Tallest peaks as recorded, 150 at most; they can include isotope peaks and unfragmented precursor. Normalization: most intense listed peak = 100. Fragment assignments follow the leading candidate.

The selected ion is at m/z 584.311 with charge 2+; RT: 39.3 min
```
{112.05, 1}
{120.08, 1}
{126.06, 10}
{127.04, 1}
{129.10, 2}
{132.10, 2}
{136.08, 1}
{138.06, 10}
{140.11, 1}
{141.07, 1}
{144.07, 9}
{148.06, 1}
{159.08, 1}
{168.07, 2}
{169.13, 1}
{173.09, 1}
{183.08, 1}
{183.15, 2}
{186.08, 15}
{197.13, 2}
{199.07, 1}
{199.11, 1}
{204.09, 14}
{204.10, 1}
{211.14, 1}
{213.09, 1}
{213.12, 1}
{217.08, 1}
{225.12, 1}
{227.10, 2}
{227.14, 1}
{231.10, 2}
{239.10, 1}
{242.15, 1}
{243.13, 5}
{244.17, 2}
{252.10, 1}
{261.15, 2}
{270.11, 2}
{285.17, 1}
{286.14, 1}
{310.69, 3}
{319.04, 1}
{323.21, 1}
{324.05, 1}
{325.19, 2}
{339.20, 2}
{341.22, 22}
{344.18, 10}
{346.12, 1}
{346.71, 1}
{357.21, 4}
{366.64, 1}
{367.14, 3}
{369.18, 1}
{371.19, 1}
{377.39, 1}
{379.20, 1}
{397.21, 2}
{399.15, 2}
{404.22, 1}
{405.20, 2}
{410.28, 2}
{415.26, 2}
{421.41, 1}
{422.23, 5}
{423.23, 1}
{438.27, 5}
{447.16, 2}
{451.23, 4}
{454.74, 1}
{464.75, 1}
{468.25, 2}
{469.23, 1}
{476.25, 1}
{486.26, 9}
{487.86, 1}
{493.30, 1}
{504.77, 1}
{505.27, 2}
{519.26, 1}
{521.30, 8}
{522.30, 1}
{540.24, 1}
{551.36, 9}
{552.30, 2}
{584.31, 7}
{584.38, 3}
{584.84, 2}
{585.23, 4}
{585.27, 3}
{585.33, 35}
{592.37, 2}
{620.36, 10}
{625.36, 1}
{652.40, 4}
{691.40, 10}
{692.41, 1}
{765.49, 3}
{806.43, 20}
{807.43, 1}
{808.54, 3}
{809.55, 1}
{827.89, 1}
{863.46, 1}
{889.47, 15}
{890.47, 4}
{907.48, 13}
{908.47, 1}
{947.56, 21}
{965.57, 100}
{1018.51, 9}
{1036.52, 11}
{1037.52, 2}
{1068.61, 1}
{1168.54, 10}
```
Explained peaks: 806.43 b7, 889.47 b8-H2O, 907.48 b8, 1036.52 b9, 344.18 y3-H2O, 691.40 b6, 620.36 b5, 1018.51 b9-H2O, 521.30 b4, 584.31 prec^2+, 243.13 y2-H2O, 422.23 b3, 890.47 b8-H2O iso1, 310.69 b5^2+, 1037.52 b9 iso1, 405.20 b3-NH3, 592.37 a5, 132.10 y1, 807.43 b7 iso1, 285.17 b2, 493.30 a4, 346.12 internal DTE, 286.14 internal VAD, 404.22 b3-H2O, 908.47 b8 iso1, 692.41 b6 iso1, 522.30 b4 iso1
Suggested sequence: RQHVVADTEL - 99%
PTMs: none
Bond coverage: 8 of 9
Protein's organism: Homo sapiens
Measured neutral mass: 1166.607 Da
Residues the ladder does not order: R1-Q2

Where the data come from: Sample: Homo sapiens. The sample: material: primary tumor tissue (colon); clinical group: gastrointestinal stromal tumor; extract: HLA class I peptides (W6/32 immunoprecipitation). Protease treatment was omitted before the peptides were measured. Instrument for these spectra: Orbitrap Ascend.